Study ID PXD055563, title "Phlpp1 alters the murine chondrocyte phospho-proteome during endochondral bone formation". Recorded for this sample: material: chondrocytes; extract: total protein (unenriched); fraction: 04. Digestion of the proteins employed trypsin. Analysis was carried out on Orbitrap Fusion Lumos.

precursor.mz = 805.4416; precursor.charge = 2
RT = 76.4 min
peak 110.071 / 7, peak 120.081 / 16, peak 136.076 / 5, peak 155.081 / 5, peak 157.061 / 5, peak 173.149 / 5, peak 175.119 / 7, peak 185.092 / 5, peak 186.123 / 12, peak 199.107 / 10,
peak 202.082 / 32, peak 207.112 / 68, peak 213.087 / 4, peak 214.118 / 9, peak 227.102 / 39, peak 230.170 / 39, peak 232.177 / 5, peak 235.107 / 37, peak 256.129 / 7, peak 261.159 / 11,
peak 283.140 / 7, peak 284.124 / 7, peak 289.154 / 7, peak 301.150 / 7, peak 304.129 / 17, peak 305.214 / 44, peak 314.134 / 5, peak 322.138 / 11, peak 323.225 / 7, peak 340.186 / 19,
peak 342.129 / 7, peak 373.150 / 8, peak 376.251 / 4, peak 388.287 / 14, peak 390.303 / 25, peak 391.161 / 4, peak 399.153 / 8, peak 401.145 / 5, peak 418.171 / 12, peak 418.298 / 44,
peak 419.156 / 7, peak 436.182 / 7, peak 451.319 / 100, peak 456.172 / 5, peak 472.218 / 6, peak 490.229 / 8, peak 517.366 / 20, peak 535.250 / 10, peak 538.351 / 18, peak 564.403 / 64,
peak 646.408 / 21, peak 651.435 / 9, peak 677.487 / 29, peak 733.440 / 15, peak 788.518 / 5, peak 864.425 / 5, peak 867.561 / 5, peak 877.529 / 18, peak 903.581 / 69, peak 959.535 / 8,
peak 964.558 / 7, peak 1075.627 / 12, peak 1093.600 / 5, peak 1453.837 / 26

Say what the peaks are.
451.319  y1
564.403  y2
677.487  y3
903.581  y5
1075.627  y7
235.107  b2
322.138  b3
436.182  b4
535.250  b5
788.518  y4-H2O
304.129  b3-H2O
418.171  b4-H2O
419.156  b4-NH3
207.112  a2
185.092  internal-DP-CO
186.123  internal-NV-CO
199.107  internal-PE-CO
202.082  internal-SN
213.087  internal-DP
214.118  internal-NV
227.102  internal-PE
283.140  internal-SNV-H2O
301.150  internal-SNV
340.186  internal-PEI
342.129  internal-DPE
399.153  internal-GDPE
120.081  imm. F
305.214  intact tag

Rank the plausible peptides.
1. SFSNVGDPEIIK(tmtpro): confident, 99%

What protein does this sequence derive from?
Nardilysin (Nrdc, Q8BHG1), residues 91 to 102.

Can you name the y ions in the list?
y1, y2, y3, y5 and y7.